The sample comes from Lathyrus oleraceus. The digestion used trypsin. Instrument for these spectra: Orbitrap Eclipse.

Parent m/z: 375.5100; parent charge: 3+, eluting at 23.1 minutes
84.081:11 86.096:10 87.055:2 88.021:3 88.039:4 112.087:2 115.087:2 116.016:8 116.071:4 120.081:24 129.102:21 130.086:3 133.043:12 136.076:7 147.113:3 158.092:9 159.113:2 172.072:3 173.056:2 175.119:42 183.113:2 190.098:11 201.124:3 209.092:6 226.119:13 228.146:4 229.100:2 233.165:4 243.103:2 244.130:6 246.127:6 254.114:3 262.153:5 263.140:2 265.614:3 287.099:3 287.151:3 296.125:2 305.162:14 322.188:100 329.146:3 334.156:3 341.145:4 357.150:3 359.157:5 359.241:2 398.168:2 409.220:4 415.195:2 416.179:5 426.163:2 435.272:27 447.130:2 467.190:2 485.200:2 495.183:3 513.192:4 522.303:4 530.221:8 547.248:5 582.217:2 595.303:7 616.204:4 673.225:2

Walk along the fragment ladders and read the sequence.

The 3+ precursor ion, m/z 375.5100, has neutral mass 1123.508 Da.

y series, C-terminal end first, starting from the mass of water plus a proton (19.018):
y1 175.119: +156.101 = R
y2 322.188: +147.069 = F
y3 435.272: +113.084 = L/I
y4 595.303: +160.031 = C(+57.02)
Going from the last y ion to the whole peptide (MH+): 529.21 = a stretch that the mass alone does not identify

b ions, from the N-terminus, starting at a proton (1.007):
b2 244.130: +243.123 = perhaps D + K, or R + S (order unknown)
b3 359.157: +115.027 = D
b4 416.179: +57.022 = G
b5 530.221: +114.042 = N

That gives {243.123}DGNC(cam)LFR; these steps do not settle the rest. Read L as L or I.

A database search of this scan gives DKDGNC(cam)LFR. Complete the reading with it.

DK accounts for the 243.123 gap (calc. 243.122).
Whole peptide: calculated 1123.508 Da, measured 1123.508.

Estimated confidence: 98%
What each peak is: imm(K-17) 84.081 | imm(L/I) 86.096 | imm(N) 87.055 | a(1) 88.039 | imm(R-17) 112.087 | imm(F) 120.081 | imm(C(cam)) 133.043 | y(1)-17 158.092 | internal GN 172.072 | internal DG 173.056 | y(1) 175.119 | b(2)-18 226.119 | b(2) 244.130 | b(5)^2 265.614 | internal DGN 287.099 | y(2)-17 305.162 | y(2) 322.188 | b(3)-18 341.145 | b(3) 359.157 | b(4)-18 398.168 | internal KDGN 415.195 | b(4) 416.179 | y(3) 435.272 | internal DGNC(cam) 447.130 | b(8)-17^2 467.190 | b(5)-17 513.192 | b(5) 530.221 | y(4) 595.303 | b(6)-17 673.225